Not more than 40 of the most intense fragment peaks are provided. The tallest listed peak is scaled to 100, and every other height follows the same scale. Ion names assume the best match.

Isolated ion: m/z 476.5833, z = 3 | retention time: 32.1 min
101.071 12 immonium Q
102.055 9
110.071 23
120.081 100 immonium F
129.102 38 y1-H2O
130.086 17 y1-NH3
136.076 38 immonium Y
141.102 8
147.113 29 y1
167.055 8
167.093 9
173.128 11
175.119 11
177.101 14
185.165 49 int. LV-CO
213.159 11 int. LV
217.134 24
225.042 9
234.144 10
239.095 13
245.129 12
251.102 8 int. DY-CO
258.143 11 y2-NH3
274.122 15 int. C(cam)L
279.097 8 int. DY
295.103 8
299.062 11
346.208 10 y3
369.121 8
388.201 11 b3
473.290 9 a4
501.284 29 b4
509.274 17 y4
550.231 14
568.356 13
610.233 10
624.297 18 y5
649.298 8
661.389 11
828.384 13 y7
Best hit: KVC(cam)LVGFDYAQK
How sure: 0.99
Alternatives: none close
Elemental formula: C65H102N16O18S
Calculated monoisotopic mass: 1426.7279 Da
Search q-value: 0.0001
Protein: 7-cyano-7-deazaguanine synthase (queC, O25356)
Taxon: Helicobacter pylori
Order taken from the database: K1-C3, G6-F7, A10-Q11

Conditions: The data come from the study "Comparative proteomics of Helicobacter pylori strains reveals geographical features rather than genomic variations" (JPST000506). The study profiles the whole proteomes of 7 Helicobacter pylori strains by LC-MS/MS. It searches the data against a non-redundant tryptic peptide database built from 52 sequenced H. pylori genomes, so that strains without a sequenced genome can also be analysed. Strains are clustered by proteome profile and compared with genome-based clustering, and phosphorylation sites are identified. Conditions of this sample: organism: Helicobacter pylori. Protease used: trypsin.